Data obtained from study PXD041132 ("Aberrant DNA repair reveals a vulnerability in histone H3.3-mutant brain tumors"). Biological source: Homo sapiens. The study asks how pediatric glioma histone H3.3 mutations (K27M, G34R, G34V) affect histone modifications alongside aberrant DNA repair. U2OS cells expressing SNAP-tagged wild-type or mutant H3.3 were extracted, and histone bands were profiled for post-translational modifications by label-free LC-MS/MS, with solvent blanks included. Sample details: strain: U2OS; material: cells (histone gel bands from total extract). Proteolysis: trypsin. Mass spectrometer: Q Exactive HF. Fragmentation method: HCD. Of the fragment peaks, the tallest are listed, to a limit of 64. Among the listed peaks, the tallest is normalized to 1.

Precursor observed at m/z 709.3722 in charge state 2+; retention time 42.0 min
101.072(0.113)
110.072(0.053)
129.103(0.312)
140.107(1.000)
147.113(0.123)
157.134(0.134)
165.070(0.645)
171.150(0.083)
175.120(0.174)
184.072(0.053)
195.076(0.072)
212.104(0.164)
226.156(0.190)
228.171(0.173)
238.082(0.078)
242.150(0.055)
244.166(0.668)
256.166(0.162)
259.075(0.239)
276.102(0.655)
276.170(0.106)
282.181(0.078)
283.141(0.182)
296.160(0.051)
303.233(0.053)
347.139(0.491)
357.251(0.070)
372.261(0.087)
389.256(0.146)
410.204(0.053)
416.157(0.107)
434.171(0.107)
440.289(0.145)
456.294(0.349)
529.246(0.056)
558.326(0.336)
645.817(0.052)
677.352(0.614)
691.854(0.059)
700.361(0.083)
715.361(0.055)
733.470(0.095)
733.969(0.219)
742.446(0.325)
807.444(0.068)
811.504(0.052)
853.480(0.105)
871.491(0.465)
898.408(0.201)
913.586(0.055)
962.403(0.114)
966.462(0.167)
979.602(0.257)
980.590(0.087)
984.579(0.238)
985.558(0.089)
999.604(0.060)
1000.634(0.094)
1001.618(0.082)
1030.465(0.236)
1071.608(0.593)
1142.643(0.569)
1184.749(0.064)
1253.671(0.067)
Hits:
- M[Oxidation]QASIEK[Propionyl]GGSLPK (probable, 90%)
Error: +1.1 ppm
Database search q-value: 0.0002
Taxon: Homo sapiens
Observed mass: 1416.730 Da
Order taken from the database: M1-Q2, G8-S10
Annotated peaks: 147.113 -> y_1; 244.166 -> y_2; 357.251 -> y_3; 558.326 -> y_6; 742.446 -> y_7; 871.491 -> y_8; 984.579 -> y_9; 1071.608 -> y_10; 1142.643 -> y_11; 276.102 -> b_2; 347.139 -> b_3; 434.171 -> b_4; 129.103 -> y_1-H2O; 226.156 -> y_2-H2O; 853.480 -> y_8-H2O; 1253.671 -> y_12-NH3; 212.104 -> b_2-CH4SO; 259.075 -> b_2-NH3; 283.141 -> b_3-CH4SO; 416.157 -> b_4-H2O; 529.246 -> b_5-H2O; 242.150 -> internal-K[Propionyl]G; 101.072 -> immonium Q